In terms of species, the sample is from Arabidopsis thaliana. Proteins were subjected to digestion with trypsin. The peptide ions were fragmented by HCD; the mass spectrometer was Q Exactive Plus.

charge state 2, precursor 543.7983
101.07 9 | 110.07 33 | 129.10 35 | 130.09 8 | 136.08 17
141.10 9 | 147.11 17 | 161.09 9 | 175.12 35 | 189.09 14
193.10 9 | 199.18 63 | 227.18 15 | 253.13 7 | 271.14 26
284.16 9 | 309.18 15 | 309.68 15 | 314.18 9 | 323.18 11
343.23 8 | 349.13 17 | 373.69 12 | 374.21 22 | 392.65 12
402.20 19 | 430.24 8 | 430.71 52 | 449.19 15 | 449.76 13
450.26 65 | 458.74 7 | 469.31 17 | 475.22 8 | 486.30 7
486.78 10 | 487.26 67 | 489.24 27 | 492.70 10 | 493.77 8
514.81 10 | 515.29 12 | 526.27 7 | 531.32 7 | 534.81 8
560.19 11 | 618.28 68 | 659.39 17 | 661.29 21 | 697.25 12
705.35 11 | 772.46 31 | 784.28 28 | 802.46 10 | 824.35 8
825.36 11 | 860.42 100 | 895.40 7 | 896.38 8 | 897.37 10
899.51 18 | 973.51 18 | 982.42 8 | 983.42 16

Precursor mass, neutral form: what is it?
Result 1085.582 Da; calc: (m/z − 1.00728) × 2.

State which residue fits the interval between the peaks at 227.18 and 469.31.
The interval measures 242.13 and matches lysine (K) with a diglycine remnant of ubiquitin, residue mass 242.14.

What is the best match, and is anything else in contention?
ILK[+114.0429]EDAQR (confidence 99%)

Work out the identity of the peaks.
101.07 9 imm. Q | 110.07 33 ? | 129.10 35 ? | 130.09 8 ? | 136.08 17 ?
141.10 9 ? | 147.11 17 ? | 161.09 9 ? | 175.12 35 y1 | 189.09 14 ?
193.10 9 ? | 199.18 63 a2 | 227.18 15 b2 | 253.13 7 ? | 271.14 26 ?
284.16 9 ? | 309.18 15 ? | 309.68 15 ? | 314.18 9 ? | 323.18 11 ?
343.23 8 ? | 349.13 17 ? | 373.69 12 ? | 374.21 22 y3 | 392.65 12 ?
402.20 19 ? | 430.24 8 ? | 430.71 52 y6²⁺ | 449.19 15 ? | 449.76 13 ?
450.26 65 ? | 458.74 7 ? | 469.31 17 b3 | 475.22 8 ? | 486.30 7 ?
486.78 10 ? | 487.26 67 y7²⁺ | 489.24 27 y4 | 492.70 10 ? | 493.77 8 ?
514.81 10 ? | 515.29 12 ? | 526.27 7 ? | 531.32 7 ? | 534.81 8 ?
560.19 11 ? | 618.28 68 y5 | 659.39 17 ? | 661.29 21 ? | 697.25 12 ?
705.35 11 ? | 772.46 31 ? | 784.28 28 ? | 802.46 10 ? | 824.35 8 ?
825.36 11 ? | 860.42 100 y6 | 895.40 7 ? | 896.38 8 ? | 897.37 10 ?
899.51 18 ? | 973.51 18 y7 | 982.42 8 ? | 983.42 16 ?
Likely interfering peptide: HKEHISAYGEGNER (3+, m/z 542.93): 475.22 y4; 661.29 y6; 824.35 y7; 895.40 y8; 982.42 y9